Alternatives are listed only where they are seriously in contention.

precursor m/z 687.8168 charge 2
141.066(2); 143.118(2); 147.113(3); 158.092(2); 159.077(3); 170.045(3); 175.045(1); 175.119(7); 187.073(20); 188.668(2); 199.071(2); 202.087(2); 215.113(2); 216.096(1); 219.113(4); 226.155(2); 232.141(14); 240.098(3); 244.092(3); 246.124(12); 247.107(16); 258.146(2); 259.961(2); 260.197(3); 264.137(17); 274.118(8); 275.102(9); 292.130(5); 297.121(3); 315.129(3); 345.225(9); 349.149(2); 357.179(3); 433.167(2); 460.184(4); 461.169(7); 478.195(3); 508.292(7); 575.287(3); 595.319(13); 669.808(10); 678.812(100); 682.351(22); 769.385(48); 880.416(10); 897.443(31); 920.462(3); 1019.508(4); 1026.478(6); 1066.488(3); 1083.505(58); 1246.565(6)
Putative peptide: QYGEQSSSYLGR
Probability: 99%
Not ruled out: none
Modified residues: none; Mass error: -1.5 ppm; Matched intensity: 83%; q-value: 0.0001; Order taken from the database: none
Fragment assignments: precursor-H2O++ = 678.812, y10 = 1083.505, y7 = 769.385, y8 = 897.443, y6 = 682.351, int GE = 187.073, a2 = 264.137, y2 = 232.141, y5 = 595.319, y8-NH3 = 880.416, b2-NH3 = 275.102, y3 = 345.225, b2-H2O = 274.118, y1 = 175.119, b4-NH3 = 461.169, y4 = 508.292, y11 = 1246.565, y9 = 1026.478, b2 = 292.130, b4-H2O = 460.184, b4 = 478.195, y10-NH3 = 1066.488, int GEQ-H2O = 297.121, int GEQ = 315.129, int GE-CO = 159.077, y2-NH3 = 215.113, b3 = 349.149, y1-NH3 = 158.092, int QS = 216.096

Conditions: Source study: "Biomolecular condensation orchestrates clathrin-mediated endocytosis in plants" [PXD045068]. Sample from Arabidopsis thaliana. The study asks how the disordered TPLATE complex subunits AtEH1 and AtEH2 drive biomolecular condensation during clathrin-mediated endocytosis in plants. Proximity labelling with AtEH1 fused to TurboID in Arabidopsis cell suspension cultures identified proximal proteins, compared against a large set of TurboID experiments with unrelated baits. Experimental condition: strain: PSB-D; material: cell suspension culture. The enzyme used for digestion was trypsin. Spectra from Q Exactive.